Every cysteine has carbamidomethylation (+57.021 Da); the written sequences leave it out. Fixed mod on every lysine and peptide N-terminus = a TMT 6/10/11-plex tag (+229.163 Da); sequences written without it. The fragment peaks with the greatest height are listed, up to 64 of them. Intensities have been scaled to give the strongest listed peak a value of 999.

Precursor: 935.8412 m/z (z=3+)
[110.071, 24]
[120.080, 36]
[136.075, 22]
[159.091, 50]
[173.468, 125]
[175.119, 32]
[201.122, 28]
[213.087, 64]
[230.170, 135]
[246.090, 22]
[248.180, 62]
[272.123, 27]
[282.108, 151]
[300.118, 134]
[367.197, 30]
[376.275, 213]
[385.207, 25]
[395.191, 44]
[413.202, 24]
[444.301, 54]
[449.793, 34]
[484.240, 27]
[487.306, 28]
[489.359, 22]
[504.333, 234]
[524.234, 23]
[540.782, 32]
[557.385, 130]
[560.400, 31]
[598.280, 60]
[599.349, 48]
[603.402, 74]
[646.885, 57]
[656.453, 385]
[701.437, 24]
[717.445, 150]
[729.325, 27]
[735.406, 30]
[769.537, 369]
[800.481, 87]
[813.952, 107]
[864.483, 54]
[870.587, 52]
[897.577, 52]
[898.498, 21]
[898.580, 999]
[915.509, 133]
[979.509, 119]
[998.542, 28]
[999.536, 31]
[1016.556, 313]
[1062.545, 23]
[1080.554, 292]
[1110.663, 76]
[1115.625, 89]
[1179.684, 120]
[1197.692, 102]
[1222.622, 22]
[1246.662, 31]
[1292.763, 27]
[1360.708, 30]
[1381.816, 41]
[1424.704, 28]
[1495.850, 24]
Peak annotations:
m/z 376.275: y1 +K
m/z 504.333: y2 +Q
m/z 603.402: y3 +V
m/z 717.445: y4 +N
m/z 864.483: y5 +M[+15.9949]
m/z 979.509: y6 +N[+0.9840]
m/z 1080.554: y7 +T
m/z 540.782: y7^2+
m/z 1424.704: y10 +NMV
m/z 444.301: b2 +TI
m/z 557.385: b3 +L
m/z 656.453: b4 +V
m/z 769.537: b5 +I
m/z 898.580: b6 +E
m/z 1110.663: b8 +PD
m/z 1197.692: b9 +S
m/z 1381.816: b11 +LA
m/z 1495.850: b12 +N
m/z 487.306: y2-NH3
m/z 800.481: y5-CH4SO
m/z 915.509: y6-CH4SO
m/z 1016.556: y7-CH4SO
m/z 1062.545: y7-H2O
m/z 1115.625: y8-CH4SO
m/z 1246.662: y9-CH4SO
m/z 1360.708: y10-CH4SO
m/z 1179.684: b9-H2O
m/z 1292.763: b10-H2O
m/z 870.587: a6
m/z 201.122: internal-SL
m/z 213.087: internal-PD
m/z 246.090: internal-NM
m/z 282.108: internal-PDS-H2O
m/z 300.118: internal-PDS
m/z 413.202: internal-PDSL
m/z 484.240: internal-PDSLA
m/z 598.280: internal-PDSLAN
m/z 230.170: cleaved tag
Ranked matches:
1) TILVIEPDSLANMVTN[+0.9840]M[+15.9949]NVQK [99%]
Mass error: -1.8 ppm
Backbone bonds with an ion: 16 of 20
Protein match: Glucanase (CTHT_0050750, G0SD43)
Protein positions: 245-265
Organism: Chaetomium thermophilum
Observed mass: 2804.502 Da

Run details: This sample is of Thermochaetoides thermophila origin. Sample details: strain: CGMCC 3.17990; material: mycelium; medium: CCM medium; time: 3 days growth; temperature: 30, 50 and 55 °C mixed in one TMT set; fraction: 6. Proteolysis was carried out with trypsin. How were the spectra acquired? On Q Exactive Plus, using HCD.